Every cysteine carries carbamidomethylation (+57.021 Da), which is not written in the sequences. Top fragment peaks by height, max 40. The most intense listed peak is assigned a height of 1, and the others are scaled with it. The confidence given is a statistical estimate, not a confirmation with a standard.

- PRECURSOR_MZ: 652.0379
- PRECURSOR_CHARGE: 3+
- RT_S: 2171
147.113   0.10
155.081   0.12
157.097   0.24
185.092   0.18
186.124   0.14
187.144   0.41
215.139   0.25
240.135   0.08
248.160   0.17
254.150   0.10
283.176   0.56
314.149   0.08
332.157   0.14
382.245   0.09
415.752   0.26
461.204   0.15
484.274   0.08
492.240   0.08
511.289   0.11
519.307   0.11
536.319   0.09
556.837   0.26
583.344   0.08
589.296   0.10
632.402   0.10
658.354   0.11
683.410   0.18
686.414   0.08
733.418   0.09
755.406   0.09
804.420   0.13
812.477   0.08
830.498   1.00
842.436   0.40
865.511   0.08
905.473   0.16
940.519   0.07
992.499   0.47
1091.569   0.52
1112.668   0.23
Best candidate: SPFEKPGVPGKPTITAVTK
Confidence: 99%
Also possible: n/a
Modifications: none; Mass error: -0.8 ppm; Intensity explained: 72%; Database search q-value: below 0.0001; Organism: Mus musculus; Order not fixed by the main ion series: S1-P2, P6-V8, P9-K11, P12-T13, T15-V17
Peak assignments:
147.113	y1+
155.081	int(PG)
157.097	a2+
185.092	b2+
186.124	int(GK)
187.144	int(TI-CO)
215.139	int(TI)
248.160	y2+
254.150	int(PGV)
283.176	int(KPG)
314.149	b3-H2O+
332.157	b3+
382.245	int(KPGV)
415.752	y8++
461.204	b4+
484.274	int(PTITA)
519.307	y5+
536.319	int(PGVPGK)
556.837	y11++
583.344	int(PTITAV)
589.296	b5+
632.402	y6+
683.410	y14++
830.498	y8+
842.436	b8+
1112.668	y11+

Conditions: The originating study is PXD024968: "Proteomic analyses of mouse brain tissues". Sample origin: Mus musculus. enzyme=trypsin. Mass spectrometer: Q Exactive HF. Fragmentation method: HCD.